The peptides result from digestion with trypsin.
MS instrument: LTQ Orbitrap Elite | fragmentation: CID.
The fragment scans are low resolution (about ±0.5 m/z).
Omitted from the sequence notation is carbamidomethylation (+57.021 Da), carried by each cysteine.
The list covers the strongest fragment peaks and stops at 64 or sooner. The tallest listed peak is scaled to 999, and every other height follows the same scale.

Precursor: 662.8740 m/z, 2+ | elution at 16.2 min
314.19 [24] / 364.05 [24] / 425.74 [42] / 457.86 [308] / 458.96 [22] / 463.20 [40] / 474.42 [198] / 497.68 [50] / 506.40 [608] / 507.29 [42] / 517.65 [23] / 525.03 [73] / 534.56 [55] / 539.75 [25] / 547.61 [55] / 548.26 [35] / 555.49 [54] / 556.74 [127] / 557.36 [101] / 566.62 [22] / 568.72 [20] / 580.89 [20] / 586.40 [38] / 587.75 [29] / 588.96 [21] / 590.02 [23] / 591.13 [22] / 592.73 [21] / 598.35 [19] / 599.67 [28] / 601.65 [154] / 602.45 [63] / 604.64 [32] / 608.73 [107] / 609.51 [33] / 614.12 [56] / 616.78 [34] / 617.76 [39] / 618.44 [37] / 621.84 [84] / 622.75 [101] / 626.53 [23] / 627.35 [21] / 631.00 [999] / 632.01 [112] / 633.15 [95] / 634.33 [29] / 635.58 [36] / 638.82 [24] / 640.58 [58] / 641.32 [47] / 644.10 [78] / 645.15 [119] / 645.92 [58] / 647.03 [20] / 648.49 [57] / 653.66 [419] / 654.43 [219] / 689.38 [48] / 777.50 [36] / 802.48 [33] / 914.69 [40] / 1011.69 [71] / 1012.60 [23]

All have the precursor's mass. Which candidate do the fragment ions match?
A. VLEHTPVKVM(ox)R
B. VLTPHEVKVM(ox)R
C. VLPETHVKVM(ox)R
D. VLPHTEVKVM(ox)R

Answer: B
Per candidate, the matched b and y ions number 2 for A, 9 for B, 2 for C and 4 for D.

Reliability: 0.95
Ion assignments: 506.40 = y8^2, 653.66 = precursor-H2O^2, 457.86 = y7^2, 556.74 = y9^2, 648.49 = y5, 777.50 = y6, 548.26 = b5, 314.19 = b3